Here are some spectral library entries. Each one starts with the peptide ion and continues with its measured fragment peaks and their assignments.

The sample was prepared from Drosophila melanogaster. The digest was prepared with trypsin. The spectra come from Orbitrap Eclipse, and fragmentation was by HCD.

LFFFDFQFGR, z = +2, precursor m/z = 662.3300
120.076	59	?
120.080	839	Imm-F
129.102	214	?
133.086	154	?
136.076	172	?
143.118	76	?
147.112	59	?
159.092	52	?
171.112	69	?
175.119	111	y_1
177.112	66	?
183.112	62	?
187.132	56	?
187.144	62	?
199.180	81	?
201.122	57	?
229.118	61	?
232.140	77	y_2
233.164	754	a_2
235.143	49	?
261.160	435	b_2
267.149	203	int(FF-CO)
295.144	77	int(FF)
345.776	48	?
379.207	101	y_3
408.226	51	b_3
410.171	84	int(FFD)
438.268	49	?
507.265	88	y_4
654.335	425	y_5
707.429	51	?
709.438	66	?
769.361	471	y_6
822.520	64	?
916.429	585	y_7
936.542	54	?
937.543	88	?
1063.497	999	y_8
1077.532	81	?
1210.570	145	y_9
Posterior probability: 99%